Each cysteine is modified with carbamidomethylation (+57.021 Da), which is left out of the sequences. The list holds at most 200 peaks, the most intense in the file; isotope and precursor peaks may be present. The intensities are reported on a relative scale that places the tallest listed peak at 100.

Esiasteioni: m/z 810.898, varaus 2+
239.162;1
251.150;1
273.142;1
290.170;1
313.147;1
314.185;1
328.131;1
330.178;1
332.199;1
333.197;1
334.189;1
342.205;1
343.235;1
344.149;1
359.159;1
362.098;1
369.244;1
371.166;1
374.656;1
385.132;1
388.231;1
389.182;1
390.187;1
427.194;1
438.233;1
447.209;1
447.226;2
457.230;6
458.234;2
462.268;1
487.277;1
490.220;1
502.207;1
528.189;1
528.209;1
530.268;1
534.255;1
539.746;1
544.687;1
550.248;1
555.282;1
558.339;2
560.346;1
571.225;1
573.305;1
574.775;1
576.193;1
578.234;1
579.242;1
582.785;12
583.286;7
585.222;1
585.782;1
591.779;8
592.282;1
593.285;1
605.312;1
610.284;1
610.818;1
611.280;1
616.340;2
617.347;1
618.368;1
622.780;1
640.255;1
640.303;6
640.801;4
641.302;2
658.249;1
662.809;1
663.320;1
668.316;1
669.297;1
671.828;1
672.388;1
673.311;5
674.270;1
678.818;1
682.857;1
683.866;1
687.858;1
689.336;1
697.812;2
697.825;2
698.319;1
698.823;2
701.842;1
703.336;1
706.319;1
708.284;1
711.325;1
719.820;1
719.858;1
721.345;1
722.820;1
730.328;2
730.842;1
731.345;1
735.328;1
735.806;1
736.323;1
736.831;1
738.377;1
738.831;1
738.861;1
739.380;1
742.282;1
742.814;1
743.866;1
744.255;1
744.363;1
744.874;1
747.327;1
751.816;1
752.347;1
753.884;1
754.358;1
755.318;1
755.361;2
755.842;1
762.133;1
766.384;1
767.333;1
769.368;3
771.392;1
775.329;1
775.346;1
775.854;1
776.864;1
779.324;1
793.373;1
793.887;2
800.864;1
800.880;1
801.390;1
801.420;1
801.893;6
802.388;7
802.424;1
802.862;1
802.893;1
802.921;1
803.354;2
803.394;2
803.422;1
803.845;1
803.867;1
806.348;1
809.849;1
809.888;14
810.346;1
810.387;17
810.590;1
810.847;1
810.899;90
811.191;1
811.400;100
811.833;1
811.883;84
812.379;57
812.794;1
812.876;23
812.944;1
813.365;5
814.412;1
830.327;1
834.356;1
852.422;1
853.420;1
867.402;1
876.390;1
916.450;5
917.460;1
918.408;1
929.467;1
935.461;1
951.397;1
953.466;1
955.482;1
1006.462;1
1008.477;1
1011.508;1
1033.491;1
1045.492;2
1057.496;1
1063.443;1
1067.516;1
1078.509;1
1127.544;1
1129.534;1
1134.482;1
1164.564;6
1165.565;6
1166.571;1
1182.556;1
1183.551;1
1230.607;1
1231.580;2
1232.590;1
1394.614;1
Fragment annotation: 332.20 y3 +QGK | 447.23 y4 +D | 610.28 y5 +Y | 738.38 y6 +K | 852.42 y7 +N | 953.47 y8 +T | 1067.52 y9 +N | 534.26 y9++ | 1164.56 y10 +P | 582.79 y10++ | 640.30 y11++ +D | 1394.61 y12 +D | 697.81 y12++ | 754.36 y13++ +L | 342.21 b3 +LLD | 457.23 b4 +D | 668.32 b6 +PN | 769.37 b7 +T | 1011.51 b9 +NK | 314.19 y3-H2O | 721.35 y6-NH3 | 935.46 y8-H2O | 752.35 b7-NH3 | 801.89 parent-H2O++ | 802.39 parent-NH3++ | 810.90 parent++ | 427.19 internal PNTN | 458.23 internal NTNK | 583.29 y10++ 13C | 640.80 y11++ 13C | 641.30 y11++ 13C2 | 698.32 y12++ 13C | 698.82 y12++ 13C2 | 802.89 parent-NH3++ 13C | 803.39 parent-NH3++ 13C2 | 811.40 parent++ 13C | 853.42 y7 13C | 1165.57 y10 13C | 1166.57 y10 13C2
Peptide: LLDDPNTNKYDQGK
Conf.: 0.99
Formula: C69H109N19O26
Theoretical neutral mass: 1619.7791 Da
Explained intensity: 44%
Bonds covered: 11 of 13
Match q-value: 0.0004
Probably mixed in: YNYHEDNEGLVNR (2+, m/z 811.86): 388.23 y3 | 558.34 y5 | 578.23 b4 | 801.42 y7 | 916.45 y8 | 1045.49 y9 | 1182.56 y10

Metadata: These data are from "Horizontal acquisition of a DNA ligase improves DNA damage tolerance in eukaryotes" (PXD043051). The origin of the sample is Adineta vaga. The protease here was trypsin. Analysis was carried out on timsTOF Pro.